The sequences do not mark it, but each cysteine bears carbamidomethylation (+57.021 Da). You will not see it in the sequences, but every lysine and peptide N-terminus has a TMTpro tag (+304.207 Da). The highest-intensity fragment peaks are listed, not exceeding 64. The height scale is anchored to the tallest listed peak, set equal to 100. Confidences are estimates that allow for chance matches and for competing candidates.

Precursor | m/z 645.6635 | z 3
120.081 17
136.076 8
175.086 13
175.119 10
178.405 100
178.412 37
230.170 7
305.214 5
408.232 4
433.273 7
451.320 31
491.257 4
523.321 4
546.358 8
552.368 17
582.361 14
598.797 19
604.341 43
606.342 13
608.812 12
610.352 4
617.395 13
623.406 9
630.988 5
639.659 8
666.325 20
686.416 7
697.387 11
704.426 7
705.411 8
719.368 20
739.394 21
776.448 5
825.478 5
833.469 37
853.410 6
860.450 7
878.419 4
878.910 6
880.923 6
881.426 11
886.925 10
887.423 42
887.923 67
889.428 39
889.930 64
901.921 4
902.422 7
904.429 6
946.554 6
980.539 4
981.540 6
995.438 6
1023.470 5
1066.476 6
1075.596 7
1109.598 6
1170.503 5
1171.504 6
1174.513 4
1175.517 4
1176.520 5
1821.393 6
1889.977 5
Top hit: FASEIAGVDDLGTTGR and a sodium ion in place of a proton (+21.982 Da), position not fixed by the fragments (prob. 0.90)
Source protein: NADH-ubiquinone oxidoreductase 75 kDa subunit, mitochondrial (NDUFS1, P28331) | Organism: Homo sapiens
Assigned peaks:
120.081	immonium F
175.119	y1
305.214	whole tag
491.257	y5
523.321	b2
582.361	a3
598.797	y12++
604.341	y6
610.352	b3
639.659	precursor-H2O+++
719.368	y7
739.394	b4
980.539	b7
995.438	y10-NH3
1066.476	y11-NH3

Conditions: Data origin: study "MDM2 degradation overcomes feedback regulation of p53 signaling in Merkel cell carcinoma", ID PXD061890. The biological source of the sample is Homo sapiens. Enzyme used for proteolysis: trypsin. For these measurements the instrument was Orbitrap Fusion Lumos and fragmentation was done by HCD.